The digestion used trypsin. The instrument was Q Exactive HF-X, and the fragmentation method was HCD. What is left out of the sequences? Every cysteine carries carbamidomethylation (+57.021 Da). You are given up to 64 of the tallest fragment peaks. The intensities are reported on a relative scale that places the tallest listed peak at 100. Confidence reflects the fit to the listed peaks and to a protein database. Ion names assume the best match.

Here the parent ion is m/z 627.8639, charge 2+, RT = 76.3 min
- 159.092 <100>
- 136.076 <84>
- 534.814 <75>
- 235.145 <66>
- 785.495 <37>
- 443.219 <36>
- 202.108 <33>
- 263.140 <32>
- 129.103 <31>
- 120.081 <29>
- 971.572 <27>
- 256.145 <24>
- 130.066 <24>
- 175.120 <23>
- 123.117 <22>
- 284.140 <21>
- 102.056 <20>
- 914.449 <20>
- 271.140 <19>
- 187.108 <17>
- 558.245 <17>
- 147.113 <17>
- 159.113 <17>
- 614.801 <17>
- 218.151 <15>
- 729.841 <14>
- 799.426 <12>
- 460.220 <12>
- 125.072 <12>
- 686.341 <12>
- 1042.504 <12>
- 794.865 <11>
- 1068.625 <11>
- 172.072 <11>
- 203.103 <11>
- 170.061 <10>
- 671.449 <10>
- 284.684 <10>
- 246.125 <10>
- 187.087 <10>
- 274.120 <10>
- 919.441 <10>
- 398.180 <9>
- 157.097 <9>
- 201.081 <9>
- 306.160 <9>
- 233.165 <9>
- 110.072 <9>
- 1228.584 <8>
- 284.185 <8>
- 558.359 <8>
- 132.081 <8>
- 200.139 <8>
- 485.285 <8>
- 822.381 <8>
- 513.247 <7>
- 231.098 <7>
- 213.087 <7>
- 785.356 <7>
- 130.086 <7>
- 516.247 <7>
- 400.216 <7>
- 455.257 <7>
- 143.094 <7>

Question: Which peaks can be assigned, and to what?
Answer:
| m/z | ion |
|---|---|
| 147.113 | y1 +K |
| 218.151 | y2 +A |
| 558.359 | y5 +NLL |
| 671.449 | y6 +L |
| 785.495 | y7 +N |
| 971.572 | y8 +W |
| 1068.625 | y9 +P |
| 534.814 | y9 2+ |
| 187.108 | b2 +VS |
| 129.103 | y1-H2O |
| 130.086 | y1-NH3 |
| 200.139 | y2-H2O |
| 159.113 | a2 |
| 159.092 | imm(W) |

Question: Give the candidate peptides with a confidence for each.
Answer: VSPWNLNLLAK (prob. 99%)
Probably mixed in: VYVGNLSWETEWQDLKDHMR (4+), giving y1 175.120, b2 263.140, y2 306.160, y3 443.219, y4 558.245, y5 686.341, y6 799.426, y7 914.449